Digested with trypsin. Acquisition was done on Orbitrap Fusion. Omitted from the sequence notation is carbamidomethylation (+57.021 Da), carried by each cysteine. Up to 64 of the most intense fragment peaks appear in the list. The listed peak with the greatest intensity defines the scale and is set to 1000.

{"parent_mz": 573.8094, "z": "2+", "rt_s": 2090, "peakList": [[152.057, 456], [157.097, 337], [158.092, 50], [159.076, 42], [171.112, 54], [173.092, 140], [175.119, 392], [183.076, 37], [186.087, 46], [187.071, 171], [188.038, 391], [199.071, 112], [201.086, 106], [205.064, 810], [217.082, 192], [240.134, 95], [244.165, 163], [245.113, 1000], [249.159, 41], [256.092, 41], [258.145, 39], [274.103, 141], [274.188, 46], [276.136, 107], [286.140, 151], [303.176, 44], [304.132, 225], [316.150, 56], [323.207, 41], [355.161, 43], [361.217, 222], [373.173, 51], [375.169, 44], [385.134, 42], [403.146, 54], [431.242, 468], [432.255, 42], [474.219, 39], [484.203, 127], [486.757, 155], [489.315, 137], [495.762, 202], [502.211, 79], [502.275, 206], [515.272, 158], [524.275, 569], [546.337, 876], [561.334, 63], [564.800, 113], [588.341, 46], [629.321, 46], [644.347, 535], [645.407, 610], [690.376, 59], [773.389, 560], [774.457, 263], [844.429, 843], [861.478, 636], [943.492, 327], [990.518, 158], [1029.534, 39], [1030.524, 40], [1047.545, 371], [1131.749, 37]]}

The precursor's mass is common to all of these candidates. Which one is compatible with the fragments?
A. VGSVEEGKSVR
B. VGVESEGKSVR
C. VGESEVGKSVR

VGESEVGKSVR, candidate C.

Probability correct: 0.99
Peak labels: b_2 157.097, y_1-NH3 158.092, internal GE-CO 159.076, y_1 175.119, internal GE 187.071, internal ES-H2O 199.071, internal ES 217.082, internal GES-H2O 256.092, a_3 258.145, internal GES 274.103, y_2 274.188, b_3 286.140, internal SEV 316.150, y_6^2+ 323.207, b_4-H2O 355.161, y_3 361.217, b_4 373.173, internal GESE 403.146, y_8^2+ 431.242, a_5 474.219, b_5-H2O 484.203, b_10^2+ 486.757, y_4 489.315, y_9^2+ 495.762, b_5 502.211, y_10-H2O^2+ 515.272, y_10^2+ 524.275, y_5 546.337, prec-H2O^2+ 564.800, y_6 645.407, y_8 861.478, y_9 990.518, y_10-H2O 1029.534, y_10-NH3 1030.524, y_10 1047.545
Likely interfering peptide: GM[Oxidation]VAEAAAQGAR [z=2] - b_2 205.064, y_3 303.176, b_3 304.132, b_4 375.169, y_5 502.275, y_7 644.347, y_8 773.389, y_9 844.429, y_10 943.492